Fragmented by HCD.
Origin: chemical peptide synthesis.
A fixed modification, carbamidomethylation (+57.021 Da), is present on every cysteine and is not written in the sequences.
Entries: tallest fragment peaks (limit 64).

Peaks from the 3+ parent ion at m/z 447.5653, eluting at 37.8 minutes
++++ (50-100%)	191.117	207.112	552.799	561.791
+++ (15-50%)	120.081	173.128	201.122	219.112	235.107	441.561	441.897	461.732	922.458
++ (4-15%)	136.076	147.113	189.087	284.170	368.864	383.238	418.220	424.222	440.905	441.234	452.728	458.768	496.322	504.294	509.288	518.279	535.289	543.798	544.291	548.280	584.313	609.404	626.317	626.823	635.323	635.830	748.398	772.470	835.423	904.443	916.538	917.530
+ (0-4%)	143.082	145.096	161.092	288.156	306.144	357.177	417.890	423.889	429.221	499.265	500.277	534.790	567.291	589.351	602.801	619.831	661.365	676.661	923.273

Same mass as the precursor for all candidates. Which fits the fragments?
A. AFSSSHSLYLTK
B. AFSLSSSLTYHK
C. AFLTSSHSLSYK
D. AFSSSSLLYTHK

B, that is, AFSLSSSLTYHK.

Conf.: 99%
Identified fragments: 120.081 (immonium F), 136.076 (immonium Y), 147.113 (y1), 173.128 (int SL-CO), 191.117 (a2), 201.122 (int SL), 207.112 (int FS-CO), 219.112 (b2), 235.107 (int FS), 284.170 (y2), 288.156 (int SLS), 306.144 (b3), 418.220 (y7++), 429.221 (y3-H2O), 441.561 (parent-H2O+++), 441.897 (parent-H2O+++ M+1), 452.728 (y8-H2O++), 461.732 (y8++), 518.279 (y9++), 548.280 (y4), 561.791 (y10++), 626.317 (y11-H2O++), 626.823 (y11-H2O++ M+1), 635.323 (y11++), 635.830 (y11++ M+1), 661.365 (y5), 748.398 (y6), 835.423 (y7), 904.443 (y8-H2O), 922.458 (y8)